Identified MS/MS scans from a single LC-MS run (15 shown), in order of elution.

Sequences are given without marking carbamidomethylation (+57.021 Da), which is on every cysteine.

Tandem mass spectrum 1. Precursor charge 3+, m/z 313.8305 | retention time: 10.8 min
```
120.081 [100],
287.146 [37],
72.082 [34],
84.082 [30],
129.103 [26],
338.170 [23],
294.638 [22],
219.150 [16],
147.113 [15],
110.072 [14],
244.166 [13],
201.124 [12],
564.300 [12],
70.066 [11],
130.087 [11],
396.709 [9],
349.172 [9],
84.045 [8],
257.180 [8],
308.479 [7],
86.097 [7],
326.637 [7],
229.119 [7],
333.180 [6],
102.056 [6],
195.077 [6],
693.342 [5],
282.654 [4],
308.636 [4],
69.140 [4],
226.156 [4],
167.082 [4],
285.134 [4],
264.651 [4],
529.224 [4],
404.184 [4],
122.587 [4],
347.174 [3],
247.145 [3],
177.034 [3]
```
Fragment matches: y1 +K (147.113) | y3 +SD (349.172) | y5 +SK (564.300) | y5++ (282.654) | y6 +E (693.342) | y6++ (347.174) | y7++ +V (396.709) | b2 +FV (247.145) | y1-H2O (129.103) | y1-NH3 (130.087) | y6-H2O++ (338.170) | a2 (219.150) | int VE-CO (201.124) | int VE (229.119) | immonium V (72.082) | immonium E-H2O (84.045) | immonium K-NH3 (84.082) | immonium E (102.056) | immonium F (120.081)
Ranking:
* FVESKSDK (0.99)
Modified residues: none
Molecular formula: C41H66N10O15
Explained intensity: 66%

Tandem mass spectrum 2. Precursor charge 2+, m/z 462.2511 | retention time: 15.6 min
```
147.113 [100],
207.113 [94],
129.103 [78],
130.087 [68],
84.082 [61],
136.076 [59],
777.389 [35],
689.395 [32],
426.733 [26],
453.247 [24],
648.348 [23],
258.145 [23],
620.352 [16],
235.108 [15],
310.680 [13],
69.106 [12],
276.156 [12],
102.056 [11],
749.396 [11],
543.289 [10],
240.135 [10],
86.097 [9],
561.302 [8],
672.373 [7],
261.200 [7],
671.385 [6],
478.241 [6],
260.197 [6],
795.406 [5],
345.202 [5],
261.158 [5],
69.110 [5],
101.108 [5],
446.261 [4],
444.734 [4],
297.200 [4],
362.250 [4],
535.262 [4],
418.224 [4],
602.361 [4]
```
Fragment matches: y1 +K (147.113) | y2 +E (276.156) | y4 +GL (446.261) | y5 +R (602.361) | y6 +S (689.395) | y6++ (345.202) | y7++ +Y (426.733) | b2 +AY (235.108) | b4 +SR (478.241) | b5 +G (535.262) | b6 +L (648.348) | b7 +E (777.389) | y1-H2O (129.103) | y1-NH3 (130.087) | y2-H2O (258.145) | y6-H2O (671.385) | y6-NH3 (672.373) | y7-NH3++ (418.224) | a2 (207.113) | a6 (620.352) | a7 (749.396) | precursor-H2O++ (453.247) | immonium K-NH3 (84.082) | immonium L/I (86.097) | immonium K (101.108) | immonium E (102.056) | immonium Y (136.076)
Ranking:
* AYSRGLEK (0.99)
Modified residues: none
Molecular formula: C40H66N12O13
Explained intensity: 89%

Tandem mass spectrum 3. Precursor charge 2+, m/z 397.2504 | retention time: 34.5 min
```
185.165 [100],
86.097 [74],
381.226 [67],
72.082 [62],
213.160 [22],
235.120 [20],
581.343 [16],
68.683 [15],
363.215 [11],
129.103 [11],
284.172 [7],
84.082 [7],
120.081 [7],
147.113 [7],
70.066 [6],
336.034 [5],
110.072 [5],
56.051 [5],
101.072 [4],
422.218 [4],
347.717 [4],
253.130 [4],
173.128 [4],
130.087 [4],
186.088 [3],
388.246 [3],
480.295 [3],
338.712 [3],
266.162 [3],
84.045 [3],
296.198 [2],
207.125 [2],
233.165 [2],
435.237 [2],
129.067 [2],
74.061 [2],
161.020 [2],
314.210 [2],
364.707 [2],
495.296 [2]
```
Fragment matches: y1 +K (147.113) | y2 +H (284.172) | y3 +P (381.226) | y4 +V (480.295) | y5 +T (581.343) | y6++ +I (347.717) | b2 +VI (213.160) | b3 +T (314.210) | y1-H2O (129.103) | y1-NH3 (130.087) | y2-H2O (266.162) | y3-H2O (363.215) | y6-H2O++ (338.712) | b3-H2O (296.198) | a2 (185.165) | precursor-H2O++ (388.246) | int PH-CO (207.125) | int PH (235.120) | int TVPH (435.237) | immonium P (70.066) | immonium V (72.082) | immonium T (74.061) | immonium K-NH3 (84.082) | immonium L/I (86.097) | immonium H (110.072)
Ranking:
* VITVPHK (0.99)
Modified residues: none
Molecular formula: C37H64N10O9
Explained intensity: 88%

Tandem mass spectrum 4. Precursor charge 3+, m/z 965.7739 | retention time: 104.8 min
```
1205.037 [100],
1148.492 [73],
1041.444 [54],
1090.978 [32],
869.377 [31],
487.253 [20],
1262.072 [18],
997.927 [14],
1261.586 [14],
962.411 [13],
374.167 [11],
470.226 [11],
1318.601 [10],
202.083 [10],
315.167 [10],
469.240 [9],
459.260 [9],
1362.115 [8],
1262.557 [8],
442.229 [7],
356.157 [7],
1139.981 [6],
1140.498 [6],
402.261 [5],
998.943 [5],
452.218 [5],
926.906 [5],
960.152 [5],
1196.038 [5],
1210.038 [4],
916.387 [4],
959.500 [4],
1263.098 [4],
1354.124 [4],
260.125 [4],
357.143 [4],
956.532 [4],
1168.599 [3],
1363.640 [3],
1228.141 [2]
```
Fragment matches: y3 +RAR (402.261) | y14++ (869.377) | y16++ +AD (962.411) | y17++ +A (997.927) | y18++ +S (1041.444) | y19++ +V (1090.978) | y20++ +D (1148.492) | y21++ +I (1205.037) | y22++ +I (1261.586) | y23++ +N (1318.601) | y24++ +S (1362.115) | b3 +TAS (260.125) | b4 +N (374.167) | b5 +I (487.253) | y20-NH3++ (1139.981) | y21-H2O++ (1196.038) | b4-H2O (356.157) | b4-NH3 (357.143) | b5-H2O (469.240) | b5-NH3 (470.226) | a5 (459.260) | int SN (202.083) | int SNI (315.167)
Ranking:
* TASNIIDVSAADSQGMEQHEYMDRAR (0.90)
Modified residues: none
Molecular formula: C117H187N37O45S2
Explained intensity: 84%

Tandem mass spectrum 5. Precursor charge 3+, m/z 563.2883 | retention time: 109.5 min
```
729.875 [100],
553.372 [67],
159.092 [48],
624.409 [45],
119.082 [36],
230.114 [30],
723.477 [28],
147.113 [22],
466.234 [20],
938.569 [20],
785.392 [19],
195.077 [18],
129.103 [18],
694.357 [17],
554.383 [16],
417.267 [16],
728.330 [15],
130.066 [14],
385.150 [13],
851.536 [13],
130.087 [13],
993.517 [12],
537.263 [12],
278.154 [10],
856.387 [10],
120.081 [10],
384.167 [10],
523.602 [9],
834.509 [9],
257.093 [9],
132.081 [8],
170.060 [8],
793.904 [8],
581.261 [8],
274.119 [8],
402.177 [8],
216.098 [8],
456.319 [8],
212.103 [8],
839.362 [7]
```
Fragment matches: y1 +K (147.113) | y2 +M (278.154) | y4 +TS (466.234) | y5 +D (581.261) | y6 +F (728.330) | y7 +Q (856.387) | y11++ (694.357) | y12++ +A (729.875) | y13++ +Q (793.904) | b2 +TQ (230.114) | y1-H2O (129.103) | y1-NH3 (130.087) | y7-NH3 (839.362) | y13-NH3++ (785.392) | b2-H2O (212.103) | immonium F (120.081)
Ranking:
* TQAYRLVQFDTSMK (0.99)
Modified residues: none
Molecular formula: C74H118N20O23S
Explained intensity: 42%

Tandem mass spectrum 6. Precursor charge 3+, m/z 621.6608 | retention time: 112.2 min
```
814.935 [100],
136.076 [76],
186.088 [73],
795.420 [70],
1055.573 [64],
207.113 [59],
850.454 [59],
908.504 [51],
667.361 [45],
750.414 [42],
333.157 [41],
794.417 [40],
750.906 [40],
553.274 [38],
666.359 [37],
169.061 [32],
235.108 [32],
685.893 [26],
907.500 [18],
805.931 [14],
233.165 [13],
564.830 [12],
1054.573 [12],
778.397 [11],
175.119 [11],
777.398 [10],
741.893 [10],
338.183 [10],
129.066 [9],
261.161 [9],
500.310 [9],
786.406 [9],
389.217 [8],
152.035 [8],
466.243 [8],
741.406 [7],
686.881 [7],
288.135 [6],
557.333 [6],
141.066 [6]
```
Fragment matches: y8++ (500.310) | y9++ +E (564.830) | y11++ +EL (685.893) | y12++ +E (750.414) | y13++ +E (814.935) | y14++ +A (850.454) | b2 +YA (235.108) | y12-H2O++ (741.406) | y13-H2O++ (805.931) | a2 (207.113) | immonium Y (136.076)
Ranking:
* YAEEELEQVREALRK (0.90)
Modified residues: none
Molecular formula: C80H131N23O28
Explained intensity: 38%

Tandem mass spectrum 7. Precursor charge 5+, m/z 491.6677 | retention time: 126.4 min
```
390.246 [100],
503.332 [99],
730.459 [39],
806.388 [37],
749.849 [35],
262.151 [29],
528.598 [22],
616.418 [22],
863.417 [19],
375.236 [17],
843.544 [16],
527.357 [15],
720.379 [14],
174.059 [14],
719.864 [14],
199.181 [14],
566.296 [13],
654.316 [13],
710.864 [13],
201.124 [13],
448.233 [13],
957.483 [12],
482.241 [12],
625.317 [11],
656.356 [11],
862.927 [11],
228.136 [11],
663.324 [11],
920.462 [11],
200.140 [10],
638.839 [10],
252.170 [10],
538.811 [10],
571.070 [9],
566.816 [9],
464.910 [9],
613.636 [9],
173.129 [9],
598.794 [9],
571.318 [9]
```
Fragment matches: y3 +SRK (390.246) | y4 +I (503.332) | y4++ (252.170) | y5 +I (616.418) | y6 +N (730.459) | y7 +L (843.544) | b1 +(ac)-M (174.059) | b13++ (749.849) | b14++ +I (806.388) | b15++ +L (862.927) | b16+++ +N (613.636) | int IS-CO (173.129) | int LN-CO (200.140) | int IS (201.124) | int LN (228.136) | int ESHK (482.241)
Ranking:
* (ac)-MESHKPSTSKDDLILNIISRK (0.90)
Modified residues: acetylation on the N-terminus
Molecular formula: C105H180N30O35S
Explained intensity: 58%

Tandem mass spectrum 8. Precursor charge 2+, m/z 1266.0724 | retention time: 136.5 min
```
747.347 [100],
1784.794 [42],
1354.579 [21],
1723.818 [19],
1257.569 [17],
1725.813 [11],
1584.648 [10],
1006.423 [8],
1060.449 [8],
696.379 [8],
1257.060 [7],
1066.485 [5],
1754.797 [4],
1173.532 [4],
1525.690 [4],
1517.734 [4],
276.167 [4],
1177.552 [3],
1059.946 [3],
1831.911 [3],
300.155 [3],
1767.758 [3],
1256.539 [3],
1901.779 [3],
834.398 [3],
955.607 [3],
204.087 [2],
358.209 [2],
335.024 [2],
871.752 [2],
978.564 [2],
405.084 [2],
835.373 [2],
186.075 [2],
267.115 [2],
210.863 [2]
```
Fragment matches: y2 +TR (276.167) | y7 (747.347) | y10 +GSD (1006.423) | y13 +PNH (1354.579) | y15 +TE (1584.648) | y17 +GL (1754.797) | y20++ +GCF (1059.946) | b3 +GEL (300.155) | b8 (834.398) | b11 +LTE (1177.552) | b14 +PNH (1525.690) | b16++ +GS (835.373) | b17 +D (1784.794) | b17-NH3 (1767.758) | precursor-H2O++ (1257.060) | precursor-NH3++ (1257.569)
Ranking:
* GELLGCFGLTEPNHGSDPGGMETR (0.90)
Modified residues: only the fixed ones
Molecular formula: C105H163N31O38S2
Explained intensity: 73%

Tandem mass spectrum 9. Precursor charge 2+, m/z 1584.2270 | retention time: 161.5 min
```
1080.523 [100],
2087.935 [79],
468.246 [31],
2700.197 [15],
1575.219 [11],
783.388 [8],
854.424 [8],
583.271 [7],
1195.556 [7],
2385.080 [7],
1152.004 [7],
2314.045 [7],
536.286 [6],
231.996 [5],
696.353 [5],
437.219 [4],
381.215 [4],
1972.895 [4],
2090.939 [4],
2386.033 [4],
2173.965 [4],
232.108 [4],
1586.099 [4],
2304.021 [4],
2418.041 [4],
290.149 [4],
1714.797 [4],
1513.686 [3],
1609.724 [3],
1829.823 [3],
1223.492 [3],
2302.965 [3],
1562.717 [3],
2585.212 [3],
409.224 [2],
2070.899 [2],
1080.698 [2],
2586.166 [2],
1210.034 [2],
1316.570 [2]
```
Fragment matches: y3 +YAK (381.215) | y4 +S (468.246) | y5 +D (583.271) | y6 +I (696.353) | y7 +S (783.388) | y8 +A (854.424) | y10 +PE (1080.523) | y11 +D (1195.556) | y14 +REE (1609.724) | y16 +GY (1829.823) | y19 +SEQ (2173.965) | y20 +E (2302.965) | y20++ (1152.004) | y21 +D (2418.041) | y23++ +TL (1316.570) | b3 +AAF (290.149) | b4 +F (437.219) | b5 +V (536.286) | b15 (1714.797) | b17 +EE (1972.895) | b18 +D (2087.935) | b20 +PE (2314.045) | b21 +A (2385.080) | b23 +SI (2585.212) | b24 +D (2700.197) | b18-NH3 (2070.899) | a4 (409.224) | precursor-H2O++ (1575.219)
Ranking:
* AAFFVTLDESEQGYREEDPEASIDSYAK (0.99)
Modified residues: none
Molecular formula: C139H203N33O52
Explained intensity: 89%

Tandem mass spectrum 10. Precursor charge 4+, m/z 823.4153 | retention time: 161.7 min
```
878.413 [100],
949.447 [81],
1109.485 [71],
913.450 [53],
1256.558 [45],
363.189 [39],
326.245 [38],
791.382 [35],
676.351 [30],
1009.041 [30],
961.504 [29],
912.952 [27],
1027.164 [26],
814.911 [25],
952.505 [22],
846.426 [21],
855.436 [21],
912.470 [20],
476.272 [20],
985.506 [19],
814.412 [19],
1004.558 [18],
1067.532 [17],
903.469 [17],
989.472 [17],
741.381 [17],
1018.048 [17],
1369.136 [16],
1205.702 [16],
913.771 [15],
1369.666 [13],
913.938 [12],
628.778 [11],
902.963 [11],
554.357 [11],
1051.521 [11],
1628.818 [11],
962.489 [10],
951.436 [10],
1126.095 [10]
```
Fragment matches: y3 +SEK (363.189) | y4 +I (476.272) | y6 +AE (676.351) | y7 +D (791.382) | y8 +S (878.413) | y9 +A (949.447) | y10 +C (1109.485) | y11 +F (1256.558) | y11++ (628.778) | y24++ (1369.136) | b3 +VLI (326.245) | b5 +VE (554.357) | b17++ (961.504) | b18++ +L (1018.048) | b17-H2O++ (952.505) | b18-H2O++ (1009.041)
Ranking:
* VLIVEPEGIKQEHTFNSLFCASDAEISEK (0.90)
Modified residues: only the fixed ones
Molecular formula: C145H228N36O49S
Explained intensity: 58%

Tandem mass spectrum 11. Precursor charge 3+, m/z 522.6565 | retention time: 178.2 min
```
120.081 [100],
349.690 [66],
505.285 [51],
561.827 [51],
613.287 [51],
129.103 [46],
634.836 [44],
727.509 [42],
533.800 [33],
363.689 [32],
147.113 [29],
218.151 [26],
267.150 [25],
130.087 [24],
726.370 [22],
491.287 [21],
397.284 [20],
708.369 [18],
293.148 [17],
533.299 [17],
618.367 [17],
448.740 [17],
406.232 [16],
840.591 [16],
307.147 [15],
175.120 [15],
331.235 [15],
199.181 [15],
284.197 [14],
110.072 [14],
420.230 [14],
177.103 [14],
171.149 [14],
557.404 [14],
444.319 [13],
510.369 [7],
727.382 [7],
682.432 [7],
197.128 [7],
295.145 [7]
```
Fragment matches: y1 +K (147.113) | y2 +A (218.151) | y3 +I (331.235) | y4 +L (444.319) | y5 +L (557.404) | y7 +GL (727.509) | y8 +L (840.591) | b5 (613.287) | b5++ (307.147) | b6 +L (726.370) | b6++ (363.689) | b7++ +L (420.230) | b8++ +G (448.740) | b9++ +L (505.285) | b10++ +L (561.827) | b11++ +L (618.367) | y1-H2O (129.103) | y1-NH3 (130.087) | a2 (177.103) | int LLG (284.197) | int LLGL (397.284) | immonium H (110.072) | immonium F (120.081)
Ranking:
* GFDRHLLGLLLIAK (0.99)
Modified residues: none
Molecular formula: C74H124N20O17
Explained intensity: 66%

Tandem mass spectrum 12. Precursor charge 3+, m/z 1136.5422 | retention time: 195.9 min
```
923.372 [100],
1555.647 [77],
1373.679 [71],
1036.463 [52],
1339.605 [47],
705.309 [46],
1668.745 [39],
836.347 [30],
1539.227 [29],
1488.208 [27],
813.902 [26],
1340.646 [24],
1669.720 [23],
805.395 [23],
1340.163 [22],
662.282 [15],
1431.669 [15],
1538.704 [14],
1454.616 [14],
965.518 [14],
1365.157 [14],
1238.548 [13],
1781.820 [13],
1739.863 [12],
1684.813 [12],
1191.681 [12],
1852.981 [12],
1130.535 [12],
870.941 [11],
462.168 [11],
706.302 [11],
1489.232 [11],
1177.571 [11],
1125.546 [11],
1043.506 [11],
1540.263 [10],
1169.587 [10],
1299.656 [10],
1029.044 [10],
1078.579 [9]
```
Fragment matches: y6 (705.309) | y7 +M (836.347) | y8 +S (923.372) | y9 +I (1036.463) | y10 +W(ox) (1238.548) | y11 +T (1339.605) | y12 +D (1454.616) | y13 +T (1555.647) | y14 +I (1668.745) | y15 +L (1781.820) | y25++ (1373.679) | y27++ +ND (1488.208) | y28++ +T (1538.704) | b6 (662.282) | b12 (1299.656) | b16++ (813.902) | b17 +L (1739.863) | b18 +I (1852.981) | y25-NH3++ (1365.157) | b11-H2O (1125.546) | b16-NH3++ (805.395) | b22-H2O++ (1177.571) | precursor-H2O+++ (1130.535) | int MTND (462.168)
Ranking:
* LSMTNDPLEAARGGNVLITDTW(ox)ISMGQEDEK (0.90)
Modified residues: oxidation on W22
Molecular formula: C143H231N39O53S2
Explained intensity: 75%

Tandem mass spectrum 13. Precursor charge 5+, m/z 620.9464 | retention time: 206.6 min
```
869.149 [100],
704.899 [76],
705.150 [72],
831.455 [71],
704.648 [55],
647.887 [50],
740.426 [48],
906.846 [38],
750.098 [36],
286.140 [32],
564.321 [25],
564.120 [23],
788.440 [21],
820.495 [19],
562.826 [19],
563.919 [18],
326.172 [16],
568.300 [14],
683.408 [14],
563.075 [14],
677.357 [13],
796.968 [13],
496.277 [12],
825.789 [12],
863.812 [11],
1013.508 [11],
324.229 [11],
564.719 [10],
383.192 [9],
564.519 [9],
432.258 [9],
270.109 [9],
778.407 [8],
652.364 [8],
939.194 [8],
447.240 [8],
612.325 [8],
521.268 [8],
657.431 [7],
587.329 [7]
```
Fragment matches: y11++ (647.887) | y11+++ (432.258) | y12++ +A (683.408) | y13++ +N (740.426) | y14++ +I (796.968) | y20+++ (750.098) | y21+++ +D (788.440) | y22+++ +E (831.455) | y23+++ +L (869.149) | y24+++ +L (906.846) | y25+++ +P (939.194) | y25^5 (563.919) | b3 +LGD (286.140) | b4 +P (383.192) | b5 +L (496.277) | int GDP (270.109) | int PLL (324.229) | int DPL (326.172) | int PLLED (568.300) | y25^5 isotope (564.120) | y25^5 2nd isotope (564.321) | y25^5 3rd isotope (564.519)
Ranking:
* LGDPLLEDTRMGPLINAPHLERVLGFVK (0.90)
Modified residues: none
Molecular formula: C140H230N38O39S
Explained intensity: 62%

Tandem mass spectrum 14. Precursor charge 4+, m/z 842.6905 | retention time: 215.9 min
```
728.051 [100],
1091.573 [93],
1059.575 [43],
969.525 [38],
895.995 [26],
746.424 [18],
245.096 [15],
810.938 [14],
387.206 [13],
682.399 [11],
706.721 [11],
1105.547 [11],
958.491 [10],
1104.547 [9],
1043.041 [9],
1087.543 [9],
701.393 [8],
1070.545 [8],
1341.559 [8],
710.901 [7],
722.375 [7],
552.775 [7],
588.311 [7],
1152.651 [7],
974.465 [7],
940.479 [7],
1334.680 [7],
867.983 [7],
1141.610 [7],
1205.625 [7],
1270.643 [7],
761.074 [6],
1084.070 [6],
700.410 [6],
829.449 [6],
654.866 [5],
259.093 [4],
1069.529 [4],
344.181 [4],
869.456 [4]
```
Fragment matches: y12++ (710.901) | y13++ +A (746.424) | y14++ +E (810.938) | y16++ +GL (895.995) | y17++ +F (969.525) | y18++ +M(ox) (1043.041) | y19++ +P (1091.573) | y19+++ (728.051) | y20+++ +V (761.074) | y21++ +E (1205.625) | y23++ +EE (1334.680) | b3 +LIC (387.206) | b6 +LTV (700.410) | b7 +E (829.449) | b8 +E (958.491) | b9 +E (1087.543) | y19-CH4SO++ (1059.575) | b6-H2O (682.399) | b8-H2O (940.479) | b9-H2O (1069.529) | int PM(ox) (245.096) | int EE (259.093)
Ranking:
* LICLTVEEEVPM(ox)FGLEAIWRNGQVVGHVR (0.90)
Modified residues: oxidation on M12
Molecular formula: C150H239N41O43S2
Explained intensity: 78%

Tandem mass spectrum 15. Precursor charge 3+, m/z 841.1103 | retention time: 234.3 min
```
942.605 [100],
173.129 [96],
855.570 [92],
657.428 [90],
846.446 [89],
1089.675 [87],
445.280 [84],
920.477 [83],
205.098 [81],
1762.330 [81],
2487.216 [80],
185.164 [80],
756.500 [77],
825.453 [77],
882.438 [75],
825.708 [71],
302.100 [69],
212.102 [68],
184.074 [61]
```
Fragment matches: y4 (445.280) | y6 +VL (657.428) | y7 +V (756.500) | y8 +V (855.570) | y9 +S (942.605) | y10 +F (1089.675)
Ranking:
* KEDIAM(ox)WEVNEAFSVVVLANIK (0.90)
Modified residues: oxidation on M6
Molecular formula: C114H181N27O35S
Explained intensity: 34%

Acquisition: The sample under study is from Mus musculus. Experimental condition: material: primary hepatocytes; genotype: liver-specific Cluh knockout. Protease used: trypsin. MS instrument: Q Exactive | fragmentation: HCD.